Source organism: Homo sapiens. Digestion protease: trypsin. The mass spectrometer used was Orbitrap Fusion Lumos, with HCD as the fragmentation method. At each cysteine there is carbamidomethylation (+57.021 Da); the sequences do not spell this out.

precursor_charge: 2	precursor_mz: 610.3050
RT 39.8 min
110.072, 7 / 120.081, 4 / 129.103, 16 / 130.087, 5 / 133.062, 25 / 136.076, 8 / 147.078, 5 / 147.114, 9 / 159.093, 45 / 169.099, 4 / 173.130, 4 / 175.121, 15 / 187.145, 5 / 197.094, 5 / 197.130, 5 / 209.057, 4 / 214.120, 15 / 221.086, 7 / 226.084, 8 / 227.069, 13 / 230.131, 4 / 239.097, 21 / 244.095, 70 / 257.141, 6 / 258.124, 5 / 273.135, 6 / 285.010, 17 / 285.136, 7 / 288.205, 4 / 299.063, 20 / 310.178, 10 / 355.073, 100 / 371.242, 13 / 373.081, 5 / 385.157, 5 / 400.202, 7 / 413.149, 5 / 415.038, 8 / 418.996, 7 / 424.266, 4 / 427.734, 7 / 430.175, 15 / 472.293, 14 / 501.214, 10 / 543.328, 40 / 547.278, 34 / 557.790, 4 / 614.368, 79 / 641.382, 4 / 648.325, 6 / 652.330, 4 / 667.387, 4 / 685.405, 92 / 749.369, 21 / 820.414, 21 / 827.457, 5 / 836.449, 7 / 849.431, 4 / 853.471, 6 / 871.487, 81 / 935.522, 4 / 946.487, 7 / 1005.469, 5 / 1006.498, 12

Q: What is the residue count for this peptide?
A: Residues: 11.

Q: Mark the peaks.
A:
mz,ion
129.103,y1-H2O+
130.087,y1-NH3+
147.114,y1+
159.093,immonium W
197.094,b2-NH3+
214.120,b2+
400.202,b3+
547.278,y5+
648.325,y6+
749.369,y7+
820.414,y8+
1006.498,y9+

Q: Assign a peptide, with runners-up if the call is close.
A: VNWATTPSSQ[Deamidated]K (prob. 95%)

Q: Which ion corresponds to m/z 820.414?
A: m/z 820.414 is labelled y8+, which refers to the last 8 residues (ATTPSSQK), charge 1+.

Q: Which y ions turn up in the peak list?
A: y1, y5, y6, y7, y8 and y9.

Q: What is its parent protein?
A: Cytotoxic granule associated RNA binding protein TIA1 (TIA1, P31483), residues 78 to 88 (not unique: other genes encoding it, 1).